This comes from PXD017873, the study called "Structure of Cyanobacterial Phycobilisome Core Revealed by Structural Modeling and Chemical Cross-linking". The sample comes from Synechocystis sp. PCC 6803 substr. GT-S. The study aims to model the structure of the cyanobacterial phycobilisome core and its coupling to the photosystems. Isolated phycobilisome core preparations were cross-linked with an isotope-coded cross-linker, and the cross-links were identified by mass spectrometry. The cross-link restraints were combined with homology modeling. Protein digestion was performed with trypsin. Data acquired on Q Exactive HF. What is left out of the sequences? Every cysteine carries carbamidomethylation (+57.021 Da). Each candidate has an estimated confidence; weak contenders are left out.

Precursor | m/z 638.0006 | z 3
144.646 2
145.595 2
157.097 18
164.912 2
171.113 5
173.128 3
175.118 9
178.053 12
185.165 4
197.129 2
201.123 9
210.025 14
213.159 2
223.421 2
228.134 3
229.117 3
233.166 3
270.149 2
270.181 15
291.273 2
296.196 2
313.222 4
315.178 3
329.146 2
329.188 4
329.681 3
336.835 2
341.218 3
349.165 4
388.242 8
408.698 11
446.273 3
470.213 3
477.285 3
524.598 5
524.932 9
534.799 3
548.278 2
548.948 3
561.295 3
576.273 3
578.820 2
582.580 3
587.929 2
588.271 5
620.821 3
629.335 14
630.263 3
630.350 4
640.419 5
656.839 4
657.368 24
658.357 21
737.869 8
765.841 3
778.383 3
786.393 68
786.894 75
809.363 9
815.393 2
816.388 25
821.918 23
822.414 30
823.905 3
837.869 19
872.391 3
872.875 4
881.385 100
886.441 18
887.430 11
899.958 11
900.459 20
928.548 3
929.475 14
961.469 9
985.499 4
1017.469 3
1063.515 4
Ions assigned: y1 (175.118); a3 (313.222); y6 2+ (329.681); b3 (341.218); y15 3+ (524.598); y15 3+ iso1 (524.932); y5 (561.295); y6 (658.357); y15 2+ (786.393); y15 2+ iso1 (786.894); y8 (887.430); y17 2+ (899.958); y17 2+ iso1 (900.459)
Best match: LINSVADVVNNDPTIGDR (70%); alternatively none of these (30%)
Precursor neutral mass: 1910.980 Da